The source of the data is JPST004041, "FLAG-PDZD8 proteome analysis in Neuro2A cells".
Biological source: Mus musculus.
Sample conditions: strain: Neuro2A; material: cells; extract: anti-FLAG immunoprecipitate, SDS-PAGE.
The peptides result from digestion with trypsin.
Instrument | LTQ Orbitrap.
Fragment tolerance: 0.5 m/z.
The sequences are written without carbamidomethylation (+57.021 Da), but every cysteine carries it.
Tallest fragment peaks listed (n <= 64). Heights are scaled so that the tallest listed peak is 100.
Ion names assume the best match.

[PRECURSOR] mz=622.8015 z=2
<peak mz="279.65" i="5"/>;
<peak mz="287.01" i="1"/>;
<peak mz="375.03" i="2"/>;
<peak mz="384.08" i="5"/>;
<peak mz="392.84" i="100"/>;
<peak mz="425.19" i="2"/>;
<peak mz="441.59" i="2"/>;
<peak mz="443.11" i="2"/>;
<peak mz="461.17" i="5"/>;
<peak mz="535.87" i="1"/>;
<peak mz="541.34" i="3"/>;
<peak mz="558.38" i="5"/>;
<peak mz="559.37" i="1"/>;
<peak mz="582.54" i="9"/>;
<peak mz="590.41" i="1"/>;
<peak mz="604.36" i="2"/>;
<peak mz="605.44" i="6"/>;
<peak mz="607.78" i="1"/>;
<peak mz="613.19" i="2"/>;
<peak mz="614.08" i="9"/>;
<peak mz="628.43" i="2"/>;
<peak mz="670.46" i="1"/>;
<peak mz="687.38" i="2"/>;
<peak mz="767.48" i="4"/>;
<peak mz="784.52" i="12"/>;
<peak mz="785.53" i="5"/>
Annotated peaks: 784.52 = y7+, 392.84 = y7++, 461.17 = b6+, 767.48 = y7-NH3+, 614.08 = precursor-H2O++, 785.53 = y7+ 13C
Rank 1: SSGGGDPEGLRGR
Reliability: 90%
Next best: -
Modifications: none; Chemical formula: C48H81N19O20; Precursor mass error: -1.7 ppm; Backbone bonds with an ion: 1 of 12; Source protein: Monofunctional C1-tetrahydrofolate synthase, mitochondrial (Mthfd1l, Q3V3R1); Species: Mus musculus; Measured neutral mass: 1243.588 Da; Termini: one end was not made by the enzyme